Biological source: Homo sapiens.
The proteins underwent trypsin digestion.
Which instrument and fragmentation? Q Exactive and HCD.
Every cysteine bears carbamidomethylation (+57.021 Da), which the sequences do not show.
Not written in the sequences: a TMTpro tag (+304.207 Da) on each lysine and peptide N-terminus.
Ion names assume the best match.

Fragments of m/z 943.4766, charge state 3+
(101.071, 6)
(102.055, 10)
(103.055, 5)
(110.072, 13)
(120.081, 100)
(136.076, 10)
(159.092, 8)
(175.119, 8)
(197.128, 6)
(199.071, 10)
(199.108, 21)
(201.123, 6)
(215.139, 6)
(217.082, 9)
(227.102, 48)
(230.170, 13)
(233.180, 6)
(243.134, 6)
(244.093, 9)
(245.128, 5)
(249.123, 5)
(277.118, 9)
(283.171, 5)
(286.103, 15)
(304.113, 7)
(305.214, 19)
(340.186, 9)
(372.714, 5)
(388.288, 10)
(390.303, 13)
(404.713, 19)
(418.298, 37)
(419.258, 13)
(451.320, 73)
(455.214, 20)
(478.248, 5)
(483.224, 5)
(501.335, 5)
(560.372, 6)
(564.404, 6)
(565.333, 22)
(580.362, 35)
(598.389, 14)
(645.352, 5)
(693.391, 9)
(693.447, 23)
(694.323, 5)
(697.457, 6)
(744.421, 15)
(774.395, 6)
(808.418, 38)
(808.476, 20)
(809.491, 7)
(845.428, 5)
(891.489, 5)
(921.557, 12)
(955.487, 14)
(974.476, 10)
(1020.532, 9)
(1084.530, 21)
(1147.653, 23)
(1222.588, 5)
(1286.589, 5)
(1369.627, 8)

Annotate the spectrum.
451.32 [y1 +K]; 580.36 [y2 +E]; 693.45 [y3 +L]; 808.48 [y4 +D]; 921.56 [y5 +I]; 1147.65 [y7 +PE]; 418.30 [b1 +I]; 565.33 [b2 +M[Oxidation]]; 693.39 [b3 +Q]; 808.42 [b4 +D]; 955.49 [b5 +F]; 1084.53 [b6 +E]; 1286.59 [b8 +SD]; 501.34 [b2-CH4SO]; 744.42 [b4-CH4SO]; 891.49 [b5-CH4SO]; 1020.53 [b6-CH4SO]; 1222.59 [b8-CH4SO]; 1369.63 [b9-H2O]; 390.30 [a1]; 199.07 [int ES-H2O]; 199.11 [int PE-CO]; 215.14 [int EI-CO]; 217.08 [int ES]; 227.10 [int PE]; 243.13 [int EI]; 244.09 [int QD]; 245.13 [int FP]; 249.12 [int TF]; 277.12 [int FE]; 286.10 [int SDT-H2O]; 304.11 [int SDT]; 340.19 [int PEI]; 455.21 [int PEID]; 101.07 [Q immonium]; 102.06 [E immonium]; 120.08 [F immonium]; 305.21 [cleaved tag]

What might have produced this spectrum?
IM[Oxidation]QDFESDTFFPEIDLEK
Probability: 0.99